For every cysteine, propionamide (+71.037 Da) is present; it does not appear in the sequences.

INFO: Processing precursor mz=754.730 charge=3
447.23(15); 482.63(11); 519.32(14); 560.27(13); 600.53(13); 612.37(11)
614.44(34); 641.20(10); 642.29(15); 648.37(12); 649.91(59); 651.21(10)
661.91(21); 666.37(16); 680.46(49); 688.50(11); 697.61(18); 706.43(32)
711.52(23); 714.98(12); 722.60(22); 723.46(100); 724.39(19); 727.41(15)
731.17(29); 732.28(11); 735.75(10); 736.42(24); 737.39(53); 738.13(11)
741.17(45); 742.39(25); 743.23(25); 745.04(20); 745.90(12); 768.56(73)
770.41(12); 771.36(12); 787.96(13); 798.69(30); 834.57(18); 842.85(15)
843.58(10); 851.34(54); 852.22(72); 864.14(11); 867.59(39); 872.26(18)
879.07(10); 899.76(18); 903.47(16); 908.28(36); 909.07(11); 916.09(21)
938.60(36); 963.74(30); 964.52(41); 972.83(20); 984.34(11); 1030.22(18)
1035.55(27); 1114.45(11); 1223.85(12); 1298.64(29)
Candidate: FEAVIQNTPNIAIQGFSLDGK [secure]
PTMs: none | Formula: C102H160N26O32 | Matched intensity: 48% | Bond coverage: 13 of 20 | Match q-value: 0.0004 | Precursor neutral mass: 2261.168 Da | Residues the ladder does not order: F1-V4, P9-I11, L18-D19, G20-K21
Peak assignments:
447.23(15) "b4"; 482.63(11) "n/a"; 519.32(14) "y5"; 560.27(13) "b5"; 600.53(13) "n/a"; 612.37(11) "n/a"
614.44(34) "b11²⁺"; 641.20(10) "n/a"; 642.29(15) "n/a"; 648.37(12) "y6-H2O"; 649.91(59) "b12²⁺"; 651.21(10) "n/a"
661.91(21) "n/a"; 666.37(16) "y6"; 680.46(49) "y13²⁺"; 688.50(11) "b6"; 697.61(18) "n/a"; 706.43(32) "b13²⁺"
711.52(23) "n/a"; 714.98(12) "n/a"; 722.60(22) "n/a"; 723.46(100) "y7"; 724.39(19) "y7 isotope"; 727.41(15) "n/a"
731.17(29) "y14²⁺"; 732.28(11) "n/a"; 735.75(10) "n/a"; 736.42(24) "n/a"; 737.39(53) "n/a"; 738.13(11) "n/a"
741.17(45) "n/a"; 742.39(25) "n/a"; 743.23(25) "n/a"; 745.04(20) "n/a"; 745.90(12) "n/a"; 768.56(73) "n/a"
770.41(12) "b14²⁺"; 771.36(12) "n/a"; 787.96(13) "y15²⁺"; 798.69(30) "n/a"; 834.57(18) "n/a"; 842.85(15) "n/a"
843.58(10) "n/a"; 851.34(54) "y8"; 852.22(72) "y16²⁺"; 864.14(11) "n/a"; 867.59(39) "n/a"; 872.26(18) "n/a"
879.07(10) "n/a"; 899.76(18) "n/a"; 903.47(16) "b8"; 908.28(36) "y17²⁺"; 909.07(11) "n/a"; 916.09(21) "b17²⁺"
938.60(36) "n/a"; 963.74(30) "n/a"; 964.52(41) "y9"; 972.83(20) "n/a"; 984.34(11) "n/a"; 1030.22(18) "b19²⁺"
1035.55(27) "y10"; 1114.45(11) "n/a"; 1223.85(12) "n/a"; 1298.64(29) "b12"

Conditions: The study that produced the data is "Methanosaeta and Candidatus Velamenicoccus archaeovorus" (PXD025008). Sample conditions: run type: fraction series; organism: Methanosaeta and Candidatus Velamenicoccus archaeovorus (enrichment culture); material: cells; medium: methanogenic medium with limonene as carbon source; fraction: gel slice 01. Cleavage enzyme: trypsin. MS2 spectra: CID, acquired on LTQ Orbitrap Velos. Fragment masses are of low resolution, good to about 0.5 m/z.